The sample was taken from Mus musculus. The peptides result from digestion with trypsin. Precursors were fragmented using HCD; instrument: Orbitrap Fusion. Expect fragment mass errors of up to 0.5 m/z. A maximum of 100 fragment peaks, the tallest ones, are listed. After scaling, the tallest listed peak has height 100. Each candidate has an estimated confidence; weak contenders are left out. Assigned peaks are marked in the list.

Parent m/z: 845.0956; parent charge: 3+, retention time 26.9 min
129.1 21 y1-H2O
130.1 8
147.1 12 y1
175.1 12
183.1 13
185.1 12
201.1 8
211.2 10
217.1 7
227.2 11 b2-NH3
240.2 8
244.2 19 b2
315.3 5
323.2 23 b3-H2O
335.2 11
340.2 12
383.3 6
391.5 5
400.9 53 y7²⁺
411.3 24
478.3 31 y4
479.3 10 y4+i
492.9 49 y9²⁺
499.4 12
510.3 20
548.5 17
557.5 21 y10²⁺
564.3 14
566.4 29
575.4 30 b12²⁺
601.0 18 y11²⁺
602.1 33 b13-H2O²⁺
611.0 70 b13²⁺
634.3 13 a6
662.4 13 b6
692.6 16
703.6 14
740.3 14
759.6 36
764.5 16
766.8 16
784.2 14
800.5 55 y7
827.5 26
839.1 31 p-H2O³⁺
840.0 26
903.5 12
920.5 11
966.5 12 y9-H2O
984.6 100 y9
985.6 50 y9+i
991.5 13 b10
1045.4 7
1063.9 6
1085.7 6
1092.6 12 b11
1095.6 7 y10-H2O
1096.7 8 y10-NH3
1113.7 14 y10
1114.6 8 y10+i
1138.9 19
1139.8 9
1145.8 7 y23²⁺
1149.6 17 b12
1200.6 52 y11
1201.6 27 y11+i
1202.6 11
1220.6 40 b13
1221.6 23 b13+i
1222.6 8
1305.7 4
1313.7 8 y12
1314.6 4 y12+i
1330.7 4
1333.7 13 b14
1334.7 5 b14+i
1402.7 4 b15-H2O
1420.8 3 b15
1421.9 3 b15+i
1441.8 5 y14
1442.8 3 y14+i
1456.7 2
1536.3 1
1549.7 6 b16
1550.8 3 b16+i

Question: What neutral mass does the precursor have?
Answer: The neutral mass is 2532.265 Da, from (m/z − 1.00728) × 3.

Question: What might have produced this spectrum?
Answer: SRPYSAGTNGTGAISEPSPPKPSFK
Est. probability: 0.99

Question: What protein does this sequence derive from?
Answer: Spermatogenesis-associated serine-rich protein 2 (Spats2, Q8K1N4), residues 503 to 527.